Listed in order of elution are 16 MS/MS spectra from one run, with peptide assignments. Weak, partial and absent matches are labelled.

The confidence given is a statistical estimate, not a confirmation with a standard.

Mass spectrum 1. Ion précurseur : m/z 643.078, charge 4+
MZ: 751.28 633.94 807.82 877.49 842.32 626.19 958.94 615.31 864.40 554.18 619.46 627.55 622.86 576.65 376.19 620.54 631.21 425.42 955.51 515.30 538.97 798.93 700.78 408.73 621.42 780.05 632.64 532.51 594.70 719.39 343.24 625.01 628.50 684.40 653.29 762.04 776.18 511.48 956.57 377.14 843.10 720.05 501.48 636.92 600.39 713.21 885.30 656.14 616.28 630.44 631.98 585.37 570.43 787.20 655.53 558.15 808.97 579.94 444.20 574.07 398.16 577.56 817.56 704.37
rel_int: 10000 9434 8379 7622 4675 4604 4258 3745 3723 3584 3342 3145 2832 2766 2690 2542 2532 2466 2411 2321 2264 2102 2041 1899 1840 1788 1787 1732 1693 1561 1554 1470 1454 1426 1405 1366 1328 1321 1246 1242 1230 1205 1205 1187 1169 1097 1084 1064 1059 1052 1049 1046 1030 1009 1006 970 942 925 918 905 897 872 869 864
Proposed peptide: (tmt)-PALDSELLTC(cam)HSAEYVEHLR (confidence 0.99)
Protein: Protein deacetylase HDAC6 (Hdac6, Q9Z2V5)
Residues whose order the peaks leave open: P1-A2, L3-D4, C10-E14, E17-R20
Annotation: 398.16 [b2]; 554.18 [y4]; 626.19 [b4]; 653.29 [y5]; 700.78 [y11 2+]; 713.21 [b5]; 751.28 [y12 2+]; 807.82 [y13 2+]; 842.32 [b6]; 864.40 [y14 2+]; 877.49 [b14 2+]; 955.51 [b7]; 956.57 [b7 isotope]; 958.94 [b15 2+]

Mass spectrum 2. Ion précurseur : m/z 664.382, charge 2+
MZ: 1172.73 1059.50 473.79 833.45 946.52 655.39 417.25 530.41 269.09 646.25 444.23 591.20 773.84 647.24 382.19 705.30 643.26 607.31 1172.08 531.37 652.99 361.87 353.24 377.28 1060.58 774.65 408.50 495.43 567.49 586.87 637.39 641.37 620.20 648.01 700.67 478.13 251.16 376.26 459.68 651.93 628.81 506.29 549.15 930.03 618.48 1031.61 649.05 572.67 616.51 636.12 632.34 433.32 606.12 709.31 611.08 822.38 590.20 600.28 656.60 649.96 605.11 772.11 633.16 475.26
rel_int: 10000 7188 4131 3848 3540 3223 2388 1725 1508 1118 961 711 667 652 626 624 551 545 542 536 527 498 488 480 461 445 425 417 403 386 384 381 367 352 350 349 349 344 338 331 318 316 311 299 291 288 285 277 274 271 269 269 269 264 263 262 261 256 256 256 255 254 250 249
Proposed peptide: (tmt)-DVFNQLLIH (confidence 0.99)
Protein: Tetratricopeptide repeat protein 38 (Ttc38, A3KMP2)
Residues whose order the peaks leave open: D1-V2
Annotation: 251.16 [y2-H2O]; 269.09 [y2]; 382.19 [y3]; 444.23 [b2]; 591.20 [b3]; 655.39 [precursor-H2O 2+]; 705.30 [b4]; 833.45 [b5]; 946.52 [b6]; 1059.50 [b7]; 1060.58 [b7 isotope]; 1172.73 [b8]

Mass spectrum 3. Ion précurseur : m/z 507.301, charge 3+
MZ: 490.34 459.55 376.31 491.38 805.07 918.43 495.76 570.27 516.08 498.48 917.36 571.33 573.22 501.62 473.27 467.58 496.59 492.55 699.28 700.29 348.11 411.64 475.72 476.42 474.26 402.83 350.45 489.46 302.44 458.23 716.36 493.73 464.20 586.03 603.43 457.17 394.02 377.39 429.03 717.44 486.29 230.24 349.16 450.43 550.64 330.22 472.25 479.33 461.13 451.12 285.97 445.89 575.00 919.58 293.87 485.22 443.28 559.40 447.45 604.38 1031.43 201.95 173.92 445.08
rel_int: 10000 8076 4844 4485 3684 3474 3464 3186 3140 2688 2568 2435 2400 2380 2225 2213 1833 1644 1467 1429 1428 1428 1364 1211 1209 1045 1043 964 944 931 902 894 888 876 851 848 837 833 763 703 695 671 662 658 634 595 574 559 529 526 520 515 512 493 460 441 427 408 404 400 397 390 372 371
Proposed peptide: (tmt)-MEISNLLNK(tmt) (confidence 0.60) or (tmt)-FPNLESINK(tmt) (confidence 0.25)
Annotation (top candidate): 302.44 [y3 2+ or b3 2+]; 376.31 [y1]; 377.39 [y1 isotope]; 394.02 [b5-H2O 2+]; 402.83 [b5 2+]; 459.55 [y6 2+ or b6 2+]; 473.27 [y2-NH3 or b2-NH3]; 490.34 [y2]; 491.38 [y2 isotope]; 501.62 [precursor-H2O 3+]; 516.08 [y7 2+ or b7 2+]; 573.22 [b8 2+]; 603.43 [y3 or b3]; 716.36 [y4]; 917.36 [b6 or y6]

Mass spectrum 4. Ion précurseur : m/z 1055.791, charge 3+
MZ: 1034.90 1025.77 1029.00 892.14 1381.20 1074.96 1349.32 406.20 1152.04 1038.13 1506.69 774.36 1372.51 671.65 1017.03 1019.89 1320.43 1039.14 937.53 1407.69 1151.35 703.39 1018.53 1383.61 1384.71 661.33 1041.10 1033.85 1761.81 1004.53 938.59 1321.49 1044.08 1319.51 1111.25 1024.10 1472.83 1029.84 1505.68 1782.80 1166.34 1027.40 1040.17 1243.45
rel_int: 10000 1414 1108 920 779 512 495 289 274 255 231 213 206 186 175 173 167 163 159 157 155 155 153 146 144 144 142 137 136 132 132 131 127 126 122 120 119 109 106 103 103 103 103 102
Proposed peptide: (tmt)-ETSNIYDGSAFC(cam)ADM(ox)AVQNFVGDAC(cam)R plus a sodium ion in place of a proton (+21.982 Da), site not determined (confidence 0.40)
Annotation: 406.20 [y3]; 774.36 [b5]; 892.14 [b14 2+]; 937.53 [b6]

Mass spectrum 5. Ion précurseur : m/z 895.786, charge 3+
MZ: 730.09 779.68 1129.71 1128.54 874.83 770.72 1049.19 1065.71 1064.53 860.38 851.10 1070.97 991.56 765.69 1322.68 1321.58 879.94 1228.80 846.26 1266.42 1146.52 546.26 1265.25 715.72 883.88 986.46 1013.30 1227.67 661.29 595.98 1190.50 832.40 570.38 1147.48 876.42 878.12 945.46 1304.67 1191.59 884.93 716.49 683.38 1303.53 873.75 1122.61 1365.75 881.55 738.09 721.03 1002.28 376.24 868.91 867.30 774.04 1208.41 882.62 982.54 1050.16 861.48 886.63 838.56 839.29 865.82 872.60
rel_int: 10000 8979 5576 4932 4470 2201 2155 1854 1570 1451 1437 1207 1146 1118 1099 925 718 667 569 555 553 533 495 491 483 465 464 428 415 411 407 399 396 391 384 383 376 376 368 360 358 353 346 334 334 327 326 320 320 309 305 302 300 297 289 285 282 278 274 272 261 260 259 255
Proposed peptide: (tmt)-DNSDLSMESIHVPEPVISIAM(ox)R (confidence 0.75)
Annotation: 546.26 [b3]; 661.29 [b4]; 730.09 [b11 2+]; 770.72 [b12-H2O 2+ or b12-NH3 2+]; 779.68 [b12 2+]; 1070.97 [y19 2+]; 1128.54 [y10]; 1190.50 [b9-H2O]; 1191.59 [b9-H2O isotope]; 1208.41 [b9]; 1227.67 [y11]; 1321.58 [b10]

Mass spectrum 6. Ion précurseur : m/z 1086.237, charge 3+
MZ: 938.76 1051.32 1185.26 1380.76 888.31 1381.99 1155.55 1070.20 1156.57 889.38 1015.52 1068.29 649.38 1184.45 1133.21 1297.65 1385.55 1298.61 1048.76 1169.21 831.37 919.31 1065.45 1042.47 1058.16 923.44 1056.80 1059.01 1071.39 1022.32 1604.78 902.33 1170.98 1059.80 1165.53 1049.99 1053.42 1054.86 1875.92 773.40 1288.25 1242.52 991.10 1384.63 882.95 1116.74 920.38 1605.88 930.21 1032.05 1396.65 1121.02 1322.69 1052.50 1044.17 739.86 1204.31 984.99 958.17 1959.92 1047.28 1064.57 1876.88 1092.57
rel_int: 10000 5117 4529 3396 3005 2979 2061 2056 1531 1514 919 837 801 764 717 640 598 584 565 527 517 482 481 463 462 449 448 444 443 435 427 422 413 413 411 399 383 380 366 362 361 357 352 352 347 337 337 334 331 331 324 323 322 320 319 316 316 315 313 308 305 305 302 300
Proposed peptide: (tmt)-EDTSLLPGLPQPPPVTSPPLAGGSTTEDPR via the M+1 peak (confidence 0.60)
Annotation: 649.38 [y13 2+]; 888.31 [b6]; 889.38 [b6 isotope]; 902.33 [y9-NH3]; 919.31 [y9]; 920.38 [y9 isotope]; 938.76 [y19 2+]; 1042.47 [b8]; 1051.32 [y21 2+]; 1068.29 [b19-H2O 2+]; 1155.55 [b9]; 1156.57 [b9 isotope]; 1169.21 [b21 2+]; 1184.45 [y24 2+]; 1380.76 [b11]; 1384.63 [y14]; 1875.92 [y19]; 1876.88 [y19 isotope]

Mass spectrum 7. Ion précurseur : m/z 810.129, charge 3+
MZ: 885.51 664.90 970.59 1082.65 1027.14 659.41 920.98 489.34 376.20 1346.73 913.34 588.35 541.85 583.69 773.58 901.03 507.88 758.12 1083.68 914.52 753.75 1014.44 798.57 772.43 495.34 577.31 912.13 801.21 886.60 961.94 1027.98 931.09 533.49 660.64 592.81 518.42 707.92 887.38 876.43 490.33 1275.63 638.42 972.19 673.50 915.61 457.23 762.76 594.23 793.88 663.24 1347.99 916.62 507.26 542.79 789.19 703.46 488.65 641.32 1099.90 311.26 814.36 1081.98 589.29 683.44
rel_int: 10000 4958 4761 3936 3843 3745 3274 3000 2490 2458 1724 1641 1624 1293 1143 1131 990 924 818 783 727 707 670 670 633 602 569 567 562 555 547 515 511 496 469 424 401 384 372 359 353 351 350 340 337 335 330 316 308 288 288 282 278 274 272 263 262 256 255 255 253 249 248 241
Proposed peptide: (tmt)-PQDLMVTC(cam)TAPVNIAVIK(tmt) (confidence 0.99)
Protein: Diphosphomevalonate decarboxylase (Mvd, Q99JF5)
Residues whose order the peaks leave open: P1-L4, C8-T9, P11-N13
Annotation: 376.20 [y1]; 489.34 [y2]; 490.33 [y2 isotope]; 507.88 [b7 2+]; 541.85 [y8 2+]; 577.31 [y9 2+]; 588.35 [y3]; 589.29 [y3 isotope]; 638.42 [b9 2+]; 659.41 [y4]; 664.90 [b10-H2O 2+]; 683.44 [b4]; 707.92 [y11 2+]; 758.12 [y12 2+]; 772.43 [y5]; 814.36 [b5]; 876.43 [b14-H2O 2+]; 885.51 [b14 2+]; 913.34 [b6]; 914.52 [b6 isotope]; 920.98 [b15 2+]; 970.59 [b16 2+]; 1014.44 [b7]; 1027.14 [b17 2+]; 1082.65 [y8]; 1083.68 [y8 isotope]; 1275.63 [b9]; 1346.73 [b10]

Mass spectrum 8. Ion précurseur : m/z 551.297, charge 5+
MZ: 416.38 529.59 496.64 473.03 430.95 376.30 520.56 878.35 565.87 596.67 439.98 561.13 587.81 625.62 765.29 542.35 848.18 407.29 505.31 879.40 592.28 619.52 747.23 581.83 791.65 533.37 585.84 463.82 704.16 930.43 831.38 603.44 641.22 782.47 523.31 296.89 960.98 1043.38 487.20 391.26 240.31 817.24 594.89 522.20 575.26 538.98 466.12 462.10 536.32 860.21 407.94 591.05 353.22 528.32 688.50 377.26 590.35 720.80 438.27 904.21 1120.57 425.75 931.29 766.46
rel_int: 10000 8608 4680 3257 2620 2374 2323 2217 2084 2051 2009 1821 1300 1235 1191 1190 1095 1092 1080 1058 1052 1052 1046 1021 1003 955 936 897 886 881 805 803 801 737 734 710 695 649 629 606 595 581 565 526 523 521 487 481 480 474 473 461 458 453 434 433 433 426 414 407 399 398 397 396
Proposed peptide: (tmt)-VYEGSILEADC(cam)DILIPAASEK(tmt) via the M+1 peak (confidence 0.99)
Protein: Glutamate dehydrogenase 1, mitochondrial (Glud1, P26443)
Residues whose order the peaks leave open: V1-S5, A9-D12, P16-A18
Annotation: 376.30 [y1]; 377.26 [y1 isotope]; 416.38 [y6 2+]; 473.03 [y7 2+]; 487.20 [y2-H2O]; 496.64 [b7 2+]; 505.31 [y2]; 529.59 [y8 2+]; 575.26 [y3-NH3]; 585.84 [y9 2+]; 592.28 [y3]; 747.23 [b5-H2O]; 765.29 [b5]; 766.46 [b5 isotope]; 782.47 [b12-H2O 2+]; 791.65 [b12 2+]; 831.38 [y6]; 848.18 [b13 2+]; 878.35 [b6]; 879.40 [b6 isotope]; 960.98 [b15 2+]; 1120.57 [b8]

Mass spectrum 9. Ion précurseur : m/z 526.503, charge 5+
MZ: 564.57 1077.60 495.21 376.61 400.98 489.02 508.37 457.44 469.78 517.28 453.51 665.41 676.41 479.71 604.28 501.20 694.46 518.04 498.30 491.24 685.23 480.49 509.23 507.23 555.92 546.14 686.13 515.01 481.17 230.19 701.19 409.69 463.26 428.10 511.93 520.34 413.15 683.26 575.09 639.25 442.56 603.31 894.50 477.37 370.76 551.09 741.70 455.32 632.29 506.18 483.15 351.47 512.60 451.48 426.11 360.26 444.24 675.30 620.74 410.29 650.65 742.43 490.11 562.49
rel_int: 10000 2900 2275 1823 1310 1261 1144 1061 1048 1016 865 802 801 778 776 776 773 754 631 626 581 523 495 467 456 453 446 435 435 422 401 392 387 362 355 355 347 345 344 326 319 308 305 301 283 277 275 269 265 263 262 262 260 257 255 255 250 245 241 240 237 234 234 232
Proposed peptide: (tmt)-APSFSVSAPQVSIPDVNVNLK(tmt) via the M+1 peak (confidence 0.90)
Protein: AHNAK nucleoprotein (Ahnak, E9Q616)
Residues whose order the peaks leave open: A1-F4, S5-S7, A8-I13, P14-V18, N19-K21
Annotation: 453.51 [b7 2+]; 457.44 [a3]; 489.02 [b8 2+ or y2]; 564.57 [y8 2+]; 603.31 [y3]; 632.29 [b4]

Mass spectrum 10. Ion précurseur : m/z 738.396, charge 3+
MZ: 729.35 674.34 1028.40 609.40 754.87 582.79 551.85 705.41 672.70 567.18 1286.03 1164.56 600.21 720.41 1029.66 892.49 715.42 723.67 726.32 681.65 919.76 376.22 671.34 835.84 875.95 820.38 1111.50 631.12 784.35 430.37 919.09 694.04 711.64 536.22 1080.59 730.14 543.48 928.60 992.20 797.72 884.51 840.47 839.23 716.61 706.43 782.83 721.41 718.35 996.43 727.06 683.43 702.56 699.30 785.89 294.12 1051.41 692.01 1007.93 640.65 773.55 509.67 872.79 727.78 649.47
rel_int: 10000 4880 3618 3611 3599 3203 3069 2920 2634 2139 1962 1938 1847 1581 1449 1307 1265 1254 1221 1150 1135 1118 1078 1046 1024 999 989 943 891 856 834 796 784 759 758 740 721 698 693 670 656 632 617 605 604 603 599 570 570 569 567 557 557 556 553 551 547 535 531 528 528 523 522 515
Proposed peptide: (tmt)-AELGALPDDFIDSLEK(tmt) plus a sodium ion in place of a proton (+21.982 Da), site not determined (confidence 0.90)
Protein: Neurolysin, mitochondrial (Nln, Q91YP2)
Annotation: 376.22 [y1]; 430.37 [b2]; 543.48 [b3]; 551.85 [y7 2+]; 609.40 [y8 2+]; 671.34 [b5]; 705.41 [y4]; 706.43 [y4 isotope]; 715.42 [y10 2+]; 754.87 [b12 2+]; 784.35 [b6]; 835.84 [y13 2+]; 892.49 [y14 2+]; 919.76 [b15 2+]; 996.43 [b8]; 1111.50 [b9]

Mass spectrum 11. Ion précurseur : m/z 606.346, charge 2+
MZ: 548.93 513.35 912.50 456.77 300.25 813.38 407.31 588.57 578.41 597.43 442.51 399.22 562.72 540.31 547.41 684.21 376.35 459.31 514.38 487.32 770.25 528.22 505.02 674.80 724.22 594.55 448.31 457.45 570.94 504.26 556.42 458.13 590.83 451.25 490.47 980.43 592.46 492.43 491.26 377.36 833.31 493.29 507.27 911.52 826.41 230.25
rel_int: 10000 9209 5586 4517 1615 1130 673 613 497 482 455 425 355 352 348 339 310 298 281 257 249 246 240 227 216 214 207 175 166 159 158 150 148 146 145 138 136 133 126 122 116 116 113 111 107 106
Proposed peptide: (tmt)-APGEQTVPAL (confidence 0.45)
Annotation: 300.25 [y3]; 399.22 [y4]; 597.43 [precursor-H2O 2+]; 813.38 [b6]; 912.50 [b7]

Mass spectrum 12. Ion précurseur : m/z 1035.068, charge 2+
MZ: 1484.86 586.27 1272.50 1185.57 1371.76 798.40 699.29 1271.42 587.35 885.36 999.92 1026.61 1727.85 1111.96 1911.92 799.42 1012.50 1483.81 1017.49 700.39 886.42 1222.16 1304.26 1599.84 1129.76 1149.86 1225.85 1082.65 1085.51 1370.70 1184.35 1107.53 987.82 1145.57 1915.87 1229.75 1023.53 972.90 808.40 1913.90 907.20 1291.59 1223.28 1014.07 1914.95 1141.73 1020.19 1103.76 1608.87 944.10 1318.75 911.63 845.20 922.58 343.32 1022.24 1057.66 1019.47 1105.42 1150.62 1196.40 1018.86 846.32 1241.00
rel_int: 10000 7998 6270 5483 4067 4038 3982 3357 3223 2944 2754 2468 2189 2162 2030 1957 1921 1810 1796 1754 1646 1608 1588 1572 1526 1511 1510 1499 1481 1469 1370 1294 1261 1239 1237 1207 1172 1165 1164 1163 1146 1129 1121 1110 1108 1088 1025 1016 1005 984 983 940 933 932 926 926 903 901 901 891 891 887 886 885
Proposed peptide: (tmt)-LQDLVSPVYSYLWTR (confidence 0.80)
Annotation: 343.32 [b1]; 586.27 [b3]; 587.35 [b3 isotope]; 699.29 [b4]; 700.39 [b4 isotope]; 798.40 [b5]; 799.42 [b5 isotope]; 808.40 [y6-NH3]; 885.36 [b6]; 886.42 [b6 isotope]; 1184.35 [y9]; 1271.42 [y10]; 1370.70 [y11]; 1483.81 [y12]

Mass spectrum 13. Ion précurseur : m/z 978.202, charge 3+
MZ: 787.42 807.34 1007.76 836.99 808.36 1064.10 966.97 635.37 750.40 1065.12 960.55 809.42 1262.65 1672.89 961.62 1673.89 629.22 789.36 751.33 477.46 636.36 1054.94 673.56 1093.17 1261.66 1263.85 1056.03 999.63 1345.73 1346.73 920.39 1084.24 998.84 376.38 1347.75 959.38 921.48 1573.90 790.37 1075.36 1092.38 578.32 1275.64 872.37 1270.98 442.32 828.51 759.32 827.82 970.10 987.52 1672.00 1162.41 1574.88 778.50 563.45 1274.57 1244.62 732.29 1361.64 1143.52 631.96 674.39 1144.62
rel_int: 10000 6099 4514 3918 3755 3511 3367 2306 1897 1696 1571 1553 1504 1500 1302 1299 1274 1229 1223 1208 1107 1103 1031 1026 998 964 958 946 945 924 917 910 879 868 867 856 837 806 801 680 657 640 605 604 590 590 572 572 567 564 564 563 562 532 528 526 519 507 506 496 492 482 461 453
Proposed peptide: (tmt)-LVSDDLDSSLANLVGNLGIGN(deam)GTTK(tmt) (confidence 0.98)
Protein: Phosphatidylinositol-binding clathrin assembly protein (Picalm, Q7M6Y3)
Residues whose order the peaks leave open: L1-V2, S3-D5, S8-L10, N12-L13, G15-G18
Annotation: 376.38 [y1]; 442.32 [b2]; 477.46 [y2]; 578.32 [y3]; 635.37 [y4]; 636.36 [y4 isotope]; 673.56 [b11 2+]; 750.40 [y5]; 759.32 [b5]; 787.42 [b13 2+]; 789.36 [y6-H2O]; 807.34 [y6]; 808.36 [y6 isotope]; 872.37 [b6]; 920.39 [y7]; 960.55 [y8-NH3]; 987.52 [b7]; 1143.52 [b9-H2O]; 1244.62 [y11-NH3]; 1261.66 [y11]; 1274.57 [b10]; 1345.73 [b11]; 1346.73 [b11 isotope]; 1672.00 [b14]

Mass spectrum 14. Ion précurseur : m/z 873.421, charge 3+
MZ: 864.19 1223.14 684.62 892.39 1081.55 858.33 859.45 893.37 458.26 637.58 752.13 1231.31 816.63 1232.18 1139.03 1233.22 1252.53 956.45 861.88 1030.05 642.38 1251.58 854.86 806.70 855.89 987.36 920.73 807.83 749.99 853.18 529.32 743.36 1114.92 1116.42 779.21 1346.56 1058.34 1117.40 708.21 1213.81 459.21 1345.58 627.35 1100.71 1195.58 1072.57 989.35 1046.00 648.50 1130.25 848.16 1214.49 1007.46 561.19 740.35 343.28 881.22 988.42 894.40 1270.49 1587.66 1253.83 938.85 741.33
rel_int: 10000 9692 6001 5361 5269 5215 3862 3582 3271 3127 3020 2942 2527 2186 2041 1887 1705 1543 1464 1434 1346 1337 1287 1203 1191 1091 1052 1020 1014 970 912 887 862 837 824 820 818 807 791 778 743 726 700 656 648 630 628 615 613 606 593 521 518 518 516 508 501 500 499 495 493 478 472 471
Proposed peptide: (tmt)-LDAITDEENDMLDLAFGLTDR with a sodium ion in place of a proton (+21.982 Da) (unlocalised) (confidence 0.90)
Protein: Adrenodoxin, mitochondrial (Fdx1, P46656)
Annotation: 343.28 [b1]; 458.26 [b2]; 459.21 [b2 isotope]; 529.32 [b3]; 561.19 [y5]; 642.38 [b4]; 684.62 [b10 2+]; 708.21 [y6]; 743.36 [b5]; 749.99 [b11 2+]; 779.21 [y7]; 806.70 [b12 2+]; 816.63 [y14 2+]; 854.86 [b13-H2O 2+]; 858.33 [b6]; 864.19 [b13 2+]; 892.39 [y8]; 893.37 [y8 isotope]; 920.73 [b14 2+]; 938.85 [y16 2+]; 987.36 [b7]; 988.42 [b7 isotope]; 1007.46 [y9]; 1058.34 [b17 2+]; 1114.92 [b18 2+]; 1251.58 [y11]; 1252.53 [b9]

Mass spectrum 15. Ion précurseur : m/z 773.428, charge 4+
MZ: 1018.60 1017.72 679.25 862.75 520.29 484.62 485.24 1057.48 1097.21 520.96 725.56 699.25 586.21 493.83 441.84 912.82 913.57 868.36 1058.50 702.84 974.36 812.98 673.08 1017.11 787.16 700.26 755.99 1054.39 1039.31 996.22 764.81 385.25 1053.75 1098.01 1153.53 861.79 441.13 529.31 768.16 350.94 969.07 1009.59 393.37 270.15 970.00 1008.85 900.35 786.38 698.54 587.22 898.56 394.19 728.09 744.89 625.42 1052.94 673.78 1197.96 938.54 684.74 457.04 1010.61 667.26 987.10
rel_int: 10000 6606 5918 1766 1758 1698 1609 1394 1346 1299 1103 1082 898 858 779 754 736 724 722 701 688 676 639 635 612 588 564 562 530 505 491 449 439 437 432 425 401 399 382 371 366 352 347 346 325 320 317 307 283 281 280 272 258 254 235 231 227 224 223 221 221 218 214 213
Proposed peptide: (tmt)-VQELSLSAPLTVLPTVTC(cam)EDTIAILR with a sodium ion in place of a proton (+21.982 Da) (unlocalised) (confidence 0.40)
Annotation: 493.83 [b7 2+]; 586.21 [b3]; 587.22 [b3 isotope]; 699.25 [b4]; 700.26 [b4 isotope]; 755.99 [y13 2+]; 786.38 [b5]; 969.07 [y17 2+]; 1017.72 [y18 2+]; 1052.94 [y19 2+]; 1057.48 [b8]; 1058.50 [b8 isotope]

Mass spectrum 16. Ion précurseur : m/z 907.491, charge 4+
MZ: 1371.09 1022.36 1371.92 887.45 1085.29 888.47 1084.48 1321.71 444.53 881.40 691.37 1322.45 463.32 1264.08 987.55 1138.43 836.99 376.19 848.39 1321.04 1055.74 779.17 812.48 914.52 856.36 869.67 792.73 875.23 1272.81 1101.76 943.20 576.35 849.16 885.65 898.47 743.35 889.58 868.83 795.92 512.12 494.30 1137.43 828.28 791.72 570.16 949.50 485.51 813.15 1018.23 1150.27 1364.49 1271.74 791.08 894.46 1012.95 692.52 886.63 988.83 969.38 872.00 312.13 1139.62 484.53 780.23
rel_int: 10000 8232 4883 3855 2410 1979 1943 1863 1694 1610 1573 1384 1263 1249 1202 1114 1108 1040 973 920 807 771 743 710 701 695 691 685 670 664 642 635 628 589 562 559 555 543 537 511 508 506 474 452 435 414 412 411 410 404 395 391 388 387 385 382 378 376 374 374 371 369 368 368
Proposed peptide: (tmt)-SALLELLDPEQNANFLDHYLDVPVDLSK(tmt) (confidence 0.90)
Protein: Lon protease homolog, mitochondrial (Lonp1, Q8CGK3)
Residues whose order the peaks leave open: S1-E5, L7-D8, P9-F15, L16-L20, D21-V22, P23-V24
Annotation: 376.19 [y1]; 444.53 [y6 2+]; 463.32 [y2]; 576.35 [y3]; 691.37 [y4]; 692.52 [y4 isotope]; 743.35 [b5]; 848.39 [y20 3+]; 856.36 [b6]; 872.00 [y13 2+]; 887.45 [y6]; 888.47 [y6 isotope]; 1084.48 [b8 or y8-NH3]; 1101.76 [y8]; 1264.08 [b20 2+]; 1371.09 [b22 2+]

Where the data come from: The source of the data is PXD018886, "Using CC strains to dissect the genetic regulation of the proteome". Species: Mus musculus. Sample conditions: material: liver; strain: Collaborative Cross inbred strains (mixed); mixed: 10 Collaborative Cross mice of both sexes plus pooled reference channel. Protein cleavage by trypsin. Acquisition: CID on Orbitrap Fusion Lumos. Fragment tolerance: 0.5 m/z.